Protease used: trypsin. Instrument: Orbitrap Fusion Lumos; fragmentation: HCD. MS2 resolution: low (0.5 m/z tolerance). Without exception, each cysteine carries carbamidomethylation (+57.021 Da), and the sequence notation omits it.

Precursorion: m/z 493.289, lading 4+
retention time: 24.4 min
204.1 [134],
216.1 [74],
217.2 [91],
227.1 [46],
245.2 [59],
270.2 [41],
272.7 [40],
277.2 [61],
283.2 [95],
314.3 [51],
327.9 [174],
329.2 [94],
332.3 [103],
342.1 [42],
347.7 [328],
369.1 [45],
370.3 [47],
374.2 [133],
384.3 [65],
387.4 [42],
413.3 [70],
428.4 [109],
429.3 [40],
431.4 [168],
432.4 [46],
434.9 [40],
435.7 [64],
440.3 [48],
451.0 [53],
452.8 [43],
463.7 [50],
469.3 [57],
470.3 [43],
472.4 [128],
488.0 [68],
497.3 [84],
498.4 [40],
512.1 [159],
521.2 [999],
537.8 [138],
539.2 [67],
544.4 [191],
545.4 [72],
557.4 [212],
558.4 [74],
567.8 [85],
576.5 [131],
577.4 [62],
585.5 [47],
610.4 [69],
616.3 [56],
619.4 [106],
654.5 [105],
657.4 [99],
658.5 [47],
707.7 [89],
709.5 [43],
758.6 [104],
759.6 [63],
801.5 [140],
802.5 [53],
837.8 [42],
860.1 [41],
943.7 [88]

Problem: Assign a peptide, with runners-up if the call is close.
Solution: SKLVEPFEPGQTLIVKGK
How sure: confident, 99%

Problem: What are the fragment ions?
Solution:
y2: 204.1
y3-H2O: 314.3
b6(2+): 327.9
b3: 329.2
y3: 332.3
y10(3+): 347.7
b4: 428.4
b4 13C: 429.3
y4: 431.4
y4 13C: 432.4
y9(2+): 472.4
y10(2+): 521.2
y5: 544.4
y5 13C: 545.4
b5: 557.4
b5 13C: 558.4
y11-H2O(2+): 576.5
y11(2+): 585.5
b6: 654.5
b12(2+) or y6: 657.4
y13(2+): 707.7
y7: 758.6
y7 13C: 759.6
b7: 801.5
b7 13C: 802.5
y9: 943.7